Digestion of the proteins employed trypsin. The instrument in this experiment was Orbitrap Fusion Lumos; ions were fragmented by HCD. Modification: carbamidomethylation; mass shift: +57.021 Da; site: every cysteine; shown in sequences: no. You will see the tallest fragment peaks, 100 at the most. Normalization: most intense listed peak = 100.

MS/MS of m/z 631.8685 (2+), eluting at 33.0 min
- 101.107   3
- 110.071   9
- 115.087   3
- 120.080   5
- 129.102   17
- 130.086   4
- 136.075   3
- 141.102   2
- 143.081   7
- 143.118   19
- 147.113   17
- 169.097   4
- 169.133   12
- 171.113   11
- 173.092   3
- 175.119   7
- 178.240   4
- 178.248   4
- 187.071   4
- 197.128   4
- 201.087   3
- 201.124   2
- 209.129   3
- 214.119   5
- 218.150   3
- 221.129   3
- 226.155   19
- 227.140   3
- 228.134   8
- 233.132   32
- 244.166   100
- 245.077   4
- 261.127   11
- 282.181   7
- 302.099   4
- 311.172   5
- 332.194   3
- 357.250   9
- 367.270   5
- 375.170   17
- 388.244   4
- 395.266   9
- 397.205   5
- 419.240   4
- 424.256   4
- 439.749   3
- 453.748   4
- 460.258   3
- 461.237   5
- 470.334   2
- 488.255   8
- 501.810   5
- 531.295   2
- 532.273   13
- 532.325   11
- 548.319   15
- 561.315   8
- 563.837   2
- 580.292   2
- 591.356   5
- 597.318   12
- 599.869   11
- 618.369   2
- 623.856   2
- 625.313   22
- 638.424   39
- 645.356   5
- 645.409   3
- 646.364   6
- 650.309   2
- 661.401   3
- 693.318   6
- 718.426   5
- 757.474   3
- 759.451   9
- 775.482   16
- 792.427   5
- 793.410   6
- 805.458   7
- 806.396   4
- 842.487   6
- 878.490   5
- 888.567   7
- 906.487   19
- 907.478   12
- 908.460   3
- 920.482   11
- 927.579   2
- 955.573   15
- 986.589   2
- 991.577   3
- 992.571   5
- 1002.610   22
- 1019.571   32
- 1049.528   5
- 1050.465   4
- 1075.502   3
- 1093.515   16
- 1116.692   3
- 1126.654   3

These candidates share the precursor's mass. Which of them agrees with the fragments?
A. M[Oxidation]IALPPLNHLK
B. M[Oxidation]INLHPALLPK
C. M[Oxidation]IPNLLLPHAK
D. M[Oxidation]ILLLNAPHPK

Candidate B. b and y ions that find a matching peak: 4 for A, 19 for B, 5 for C and 6 for D.

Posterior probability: 99%
Annotation:
y2: 244.166
y6: 638.424
a2: 233.132
b9: 1019.571
b5: 625.313
y9: 1002.610
y2-H2O: 226.155
b8: 906.487
y1: 147.113
b3: 375.170
y1-H2O: 129.102
y7: 775.482
b9-CH4SO: 955.573
a5: 597.318
precursor-CH4SO++: 599.869
b2: 261.127
H immonium: 110.071
internal PALL: 395.266
y3: 357.250
b5-CH4SO: 561.315
b4: 488.255
internal PAL: 282.181
y8: 888.567
b8-CH4SO: 842.487
b7: 793.410
b3-CH4SO: 311.172
y9++: 501.810
b7++: 397.205
a8: 878.490
b2-CH4SO: 197.128
b4-CH4SO: 424.256
y1-NH3: 130.086
internal PA: 169.097
b8++: 453.748
internal LHPA: 419.240
y7++: 388.244
a9: 991.577
K immonium: 101.107
y2-NH3: 227.140
a4: 460.258
y4: 470.334
internal PA-CO: 141.102
Probable second peptide in the scan: AVGEDFLAENAK, charge 2, m/z 632.32; its peaks: b2 171.113, y2 218.150, b3 228.134, y3 332.194, y4 461.237, y5 532.273, y6 645.356, y7 792.427, y10 1093.515